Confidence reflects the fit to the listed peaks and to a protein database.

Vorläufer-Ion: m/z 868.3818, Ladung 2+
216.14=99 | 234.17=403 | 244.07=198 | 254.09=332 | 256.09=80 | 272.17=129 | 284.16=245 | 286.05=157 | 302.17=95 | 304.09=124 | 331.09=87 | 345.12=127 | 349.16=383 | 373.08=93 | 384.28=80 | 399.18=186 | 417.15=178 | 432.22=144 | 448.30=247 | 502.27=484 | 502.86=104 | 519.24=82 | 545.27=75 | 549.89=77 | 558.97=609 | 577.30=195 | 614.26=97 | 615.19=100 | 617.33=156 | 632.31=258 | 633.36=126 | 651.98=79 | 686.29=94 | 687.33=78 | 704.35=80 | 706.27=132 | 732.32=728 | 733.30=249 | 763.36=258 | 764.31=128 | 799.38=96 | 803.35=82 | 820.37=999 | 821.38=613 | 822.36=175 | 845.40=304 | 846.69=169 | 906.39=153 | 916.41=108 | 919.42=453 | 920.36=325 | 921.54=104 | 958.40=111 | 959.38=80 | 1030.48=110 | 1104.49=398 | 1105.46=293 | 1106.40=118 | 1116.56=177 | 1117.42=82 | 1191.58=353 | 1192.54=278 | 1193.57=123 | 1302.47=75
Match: [+42.0106]-ASTDQSGQVGGEEVDSK (75%)
Ion assignments:
216.14=99 (y2-H2O) | 234.17=403 (y2) | 244.07=198 (unknown) | 254.09=332 (unknown) | 256.09=80 (unknown) | 272.17=129 (unknown) | 284.16=245 (b3-H2O) | 286.05=157 (unknown) | 302.17=95 (b3) | 304.09=124 (unknown) | 331.09=87 (unknown) | 345.12=127 (unknown) | 349.16=383 (y3) | 373.08=93 (unknown) | 384.28=80 (unknown) | 399.18=186 (b4-H2O) | 417.15=178 (b4) | 432.22=144 (unknown) | 448.30=247 (y4) | 502.27=484 (unknown) | 502.86=104 (unknown) | 519.24=82 (unknown) | 545.27=75 (b5) | 549.89=77 (unknown) | 558.97=609 (unknown) | 577.30=195 (y5) | 614.26=97 (b6-H2O) | 615.19=100 (b6-NH3) | 617.33=156 (unknown) | 632.31=258 (b6) | 633.36=126 (b6 isotope) | 651.98=79 (unknown) | 686.29=94 (unknown) | 687.33=78 (unknown) | 704.35=80 (unknown) | 706.27=132 (y6) | 732.32=728 (unknown) | 733.30=249 (unknown) | 763.36=258 (y7) | 764.31=128 (y7 isotope) | 799.38=96 (b8-H2O) | 803.35=82 (unknown) | 820.37=999 (y8) | 821.38=613 (y8 isotope) | 822.36=175 (unknown) | 845.40=304 (unknown) | 846.69=169 (unknown) | 906.39=153 (unknown) | 916.41=108 (b9) | 919.42=453 (y9) | 920.36=325 (y9 isotope) | 921.54=104 (unknown) | 958.40=111 (unknown) | 959.38=80 (unknown) | 1030.48=110 (b11) | 1104.49=398 (y11) | 1105.46=293 (y11 isotope) | 1106.40=118 (unknown) | 1116.56=177 (unknown) | 1117.42=82 (unknown) | 1191.58=353 (y12) | 1192.54=278 (y12 isotope) | 1193.57=123 (unknown) | 1302.47=75 (y13-NH3)

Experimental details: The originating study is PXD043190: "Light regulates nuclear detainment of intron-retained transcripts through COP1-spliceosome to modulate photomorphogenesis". This sample is of Arabidopsis thaliana origin. Experimental condition: genotype: DCS5 overexpression (YFP tag); treatment: immunoprecipitation bait DCS5 (YFP tag). Proteins were proteolysed with trypsin. Peptides were fragmented with HCD and the spectra were recorded on Orbitrap Fusion. Fragment masses are of low resolution, good to about 0.5 m/z.